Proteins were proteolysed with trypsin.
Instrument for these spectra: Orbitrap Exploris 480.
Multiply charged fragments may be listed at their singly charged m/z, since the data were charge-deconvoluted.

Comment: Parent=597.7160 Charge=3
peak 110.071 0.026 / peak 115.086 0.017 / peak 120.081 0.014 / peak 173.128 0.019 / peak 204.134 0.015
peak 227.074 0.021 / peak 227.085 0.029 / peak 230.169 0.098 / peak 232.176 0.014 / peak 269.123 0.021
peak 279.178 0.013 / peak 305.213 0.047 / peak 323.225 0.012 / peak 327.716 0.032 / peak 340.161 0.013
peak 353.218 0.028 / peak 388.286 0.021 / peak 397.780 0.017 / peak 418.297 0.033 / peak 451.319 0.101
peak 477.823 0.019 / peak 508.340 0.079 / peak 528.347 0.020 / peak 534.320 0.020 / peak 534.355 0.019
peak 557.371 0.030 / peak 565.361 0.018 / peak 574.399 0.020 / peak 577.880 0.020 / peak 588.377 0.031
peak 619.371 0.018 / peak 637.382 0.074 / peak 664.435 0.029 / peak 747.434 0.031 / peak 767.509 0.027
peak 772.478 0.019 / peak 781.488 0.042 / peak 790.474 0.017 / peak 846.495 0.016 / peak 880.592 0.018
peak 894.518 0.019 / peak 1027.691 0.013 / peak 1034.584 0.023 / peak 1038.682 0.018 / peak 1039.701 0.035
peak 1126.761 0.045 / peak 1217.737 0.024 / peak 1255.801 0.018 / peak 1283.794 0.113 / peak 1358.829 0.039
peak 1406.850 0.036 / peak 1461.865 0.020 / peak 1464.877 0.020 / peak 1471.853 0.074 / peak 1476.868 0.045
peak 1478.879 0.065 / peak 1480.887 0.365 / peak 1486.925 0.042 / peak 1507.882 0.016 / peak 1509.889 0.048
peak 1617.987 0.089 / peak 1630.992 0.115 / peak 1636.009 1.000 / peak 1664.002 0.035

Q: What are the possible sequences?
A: [TMTpro]-LRPLLGTVEGK[TMTpro]
Certainty: 99%
Runners-up: none

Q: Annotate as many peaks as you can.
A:
  451.32 y1
  508.34 y2
  637.38 y3
  894.52 y6
  1217.74 y9
  418.30 b1
  574.40 b2
  477.82 b6(2+)
  528.35 b7(2+)
  577.88 b8(2+)
  1283.79 b9
  619.37 y3-H2O
  557.37 b2-NH3
  327.72 b3-NH3(2+)
  767.51 b4-NH3
  880.59 b5-NH3
  1255.80 a9
  305.21 tag ion